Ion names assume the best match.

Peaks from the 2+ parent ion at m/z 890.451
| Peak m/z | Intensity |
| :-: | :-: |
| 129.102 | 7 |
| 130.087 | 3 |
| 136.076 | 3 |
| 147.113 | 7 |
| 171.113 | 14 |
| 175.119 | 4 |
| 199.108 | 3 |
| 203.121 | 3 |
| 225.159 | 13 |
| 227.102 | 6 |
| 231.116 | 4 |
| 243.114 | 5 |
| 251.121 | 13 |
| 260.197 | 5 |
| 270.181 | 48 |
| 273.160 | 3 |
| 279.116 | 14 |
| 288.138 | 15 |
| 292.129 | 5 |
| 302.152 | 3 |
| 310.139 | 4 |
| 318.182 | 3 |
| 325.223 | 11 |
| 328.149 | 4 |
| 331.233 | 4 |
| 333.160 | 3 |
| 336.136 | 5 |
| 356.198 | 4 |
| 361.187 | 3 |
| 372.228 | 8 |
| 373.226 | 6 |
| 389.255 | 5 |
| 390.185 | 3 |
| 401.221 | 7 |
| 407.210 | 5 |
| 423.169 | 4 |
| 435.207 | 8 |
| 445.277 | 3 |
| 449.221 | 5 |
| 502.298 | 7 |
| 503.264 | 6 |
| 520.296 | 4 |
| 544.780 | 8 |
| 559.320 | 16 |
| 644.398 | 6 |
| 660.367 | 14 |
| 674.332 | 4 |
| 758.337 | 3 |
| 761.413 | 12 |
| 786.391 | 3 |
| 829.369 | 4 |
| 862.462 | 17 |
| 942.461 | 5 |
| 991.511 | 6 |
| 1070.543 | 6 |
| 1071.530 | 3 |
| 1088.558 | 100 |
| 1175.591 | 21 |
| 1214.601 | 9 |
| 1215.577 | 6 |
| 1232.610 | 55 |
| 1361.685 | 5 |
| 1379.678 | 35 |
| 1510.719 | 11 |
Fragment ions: 147.113 (y1 +K), 260.197 (y2 +L), 331.233 (y3 +A), 445.277 (y4 +N), 502.298 (y5 +G), 559.320 (y6 +G), 660.367 (y7 +T), 761.413 (y8 +T), 862.462 (y9 +T), 991.511 (y10 +E), 1088.558 (y11 +P), 544.780 (y11++), 1175.591 (y12 +S), 1232.610 (y13 +G), 1379.678 (y14 +F), 1510.719 (y15 +M), 171.113 (b2 +IG), 270.181 (b3 +V), 401.221 (b4 +M), 129.102 (y1-H2O), 130.087 (y1-NH3), 1070.543 (y11-H2O), 1071.530 (y11-NH3), 1214.601 (y13-H2O), 1215.577 (y13-NH3), 674.332 (b7-H2O), 373.226 (a4), 199.108 (internal-PE-CO), 203.121 (internal-VM-CO), 227.102 (internal-PE), 231.116 (internal-VM), 251.121 (internal-MF-CO), 279.116 (internal-MF), 288.138 (internal-GVM), 292.129 (internal-FGS), 310.139 (internal-PET-H2O), 328.149 (internal-PET), 336.136 (internal-MFG), 423.169 (internal-MFGS), 435.207 (internal-GVMF)
What it could be:
1. IGVMFGSPETTTGGNALK (high, 99%)
Modifications: none | Formula: C77H126N20O26S | Intensity explained: 82% | Bonds covered: 16 of 17 | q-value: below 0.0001

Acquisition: The proteins were cleaved with trypsin. Measured on Q Exactive.